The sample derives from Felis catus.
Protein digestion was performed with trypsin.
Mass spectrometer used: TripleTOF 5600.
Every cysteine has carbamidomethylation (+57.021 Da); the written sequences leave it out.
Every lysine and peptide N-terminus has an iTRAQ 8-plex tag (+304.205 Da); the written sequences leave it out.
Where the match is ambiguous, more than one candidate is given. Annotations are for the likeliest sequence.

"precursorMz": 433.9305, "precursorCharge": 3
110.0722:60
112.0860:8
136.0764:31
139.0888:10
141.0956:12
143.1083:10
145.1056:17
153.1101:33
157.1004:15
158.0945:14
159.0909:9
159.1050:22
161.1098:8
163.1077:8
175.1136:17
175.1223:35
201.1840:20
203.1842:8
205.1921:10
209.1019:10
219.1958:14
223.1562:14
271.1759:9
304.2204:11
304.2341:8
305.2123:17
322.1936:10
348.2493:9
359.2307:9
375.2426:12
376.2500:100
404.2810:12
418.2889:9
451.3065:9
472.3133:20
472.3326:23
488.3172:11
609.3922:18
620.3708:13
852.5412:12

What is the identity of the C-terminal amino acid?
Arginine, R.

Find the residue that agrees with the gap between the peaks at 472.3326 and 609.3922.
Delta = 137.0596; match: histidine (H) (residue mass 137.0589).

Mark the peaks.
175.12 y1 +R | 472.33 y4 +LAL | 609.39 y5 +H | 376.25 b1 +A | 620.37 b3 +PF | 158.09 y1-NH3 | 271.18 y2-NH3 | 322.19 int. AHL | 110.07 immonium H

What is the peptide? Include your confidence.
APFAHLALR 99%

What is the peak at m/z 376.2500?
m/z 376.2500 is assigned as b1, that is, the first residue (A), charge 1+.